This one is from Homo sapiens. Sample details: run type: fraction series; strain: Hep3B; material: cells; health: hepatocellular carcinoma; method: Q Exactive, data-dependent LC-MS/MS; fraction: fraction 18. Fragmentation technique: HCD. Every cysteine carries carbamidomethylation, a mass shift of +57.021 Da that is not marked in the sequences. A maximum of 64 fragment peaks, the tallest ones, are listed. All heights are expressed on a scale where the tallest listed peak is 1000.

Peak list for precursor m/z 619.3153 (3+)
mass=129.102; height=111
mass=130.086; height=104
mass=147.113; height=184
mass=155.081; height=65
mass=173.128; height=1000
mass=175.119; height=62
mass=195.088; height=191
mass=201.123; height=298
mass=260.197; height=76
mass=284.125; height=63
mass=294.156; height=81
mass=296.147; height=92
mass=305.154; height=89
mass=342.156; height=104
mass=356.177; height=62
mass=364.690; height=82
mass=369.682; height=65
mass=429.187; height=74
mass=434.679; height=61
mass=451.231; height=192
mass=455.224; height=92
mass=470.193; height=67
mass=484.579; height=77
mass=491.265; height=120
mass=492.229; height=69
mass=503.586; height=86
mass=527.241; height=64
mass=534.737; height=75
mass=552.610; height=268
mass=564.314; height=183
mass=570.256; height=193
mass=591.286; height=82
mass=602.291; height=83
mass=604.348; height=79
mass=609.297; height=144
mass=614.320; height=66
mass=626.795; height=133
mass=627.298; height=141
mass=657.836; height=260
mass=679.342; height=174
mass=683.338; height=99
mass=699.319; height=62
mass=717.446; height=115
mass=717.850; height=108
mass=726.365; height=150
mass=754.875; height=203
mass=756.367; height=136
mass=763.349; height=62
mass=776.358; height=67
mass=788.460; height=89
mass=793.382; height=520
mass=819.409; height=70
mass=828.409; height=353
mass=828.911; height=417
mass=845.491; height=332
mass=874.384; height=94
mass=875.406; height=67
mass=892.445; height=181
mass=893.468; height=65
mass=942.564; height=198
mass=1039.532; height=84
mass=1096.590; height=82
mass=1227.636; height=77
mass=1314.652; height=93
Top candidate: SIFGHSMGGHGALICALK
Chance of being right: 99%
Alternative assignments: none
Mods: only the fixed ones
Molecular formula: C81H130N24O22S2
Monoisotopic mass: 1854.9233 Da
Share of listed intensity explained: 61%
Bonds covered: 15 of 17
From protein: S-formylglutathione hydrolase (ESD, P10768)
Residues: 144-161
Organism: Homo sapiens
Order not fixed by the main ion series: S1-I2
Peaks accounted for: {"a2": 173.128, "y16++ isotope": 828.911, "y16++": 828.409, "y8": 845.491, "b2": 201.123, "y16+++": 552.610, "y13++": 657.836, "y15++": 754.875, "b12++": 570.256, "internal GH": 195.088, "y1": 147.113, "y14++": 726.365, "b13++ isotope": 627.298, "b13++": 626.795, "y4": 491.265, "y1-H2O": 129.102, "y14-NH3++": 717.850, "internal FGH": 342.156, "y1-NH3": 130.086, "b14++": 683.338, "b9": 874.384, "y15+++": 503.586, "y11": 1096.590, "y5": 604.348, "y12": 1227.636, "y2": 260.197, "b11++": 534.737, "internal FGHS": 429.187, "y16-H2O++": 819.409, "y12++": 614.320, "b15++": 763.349}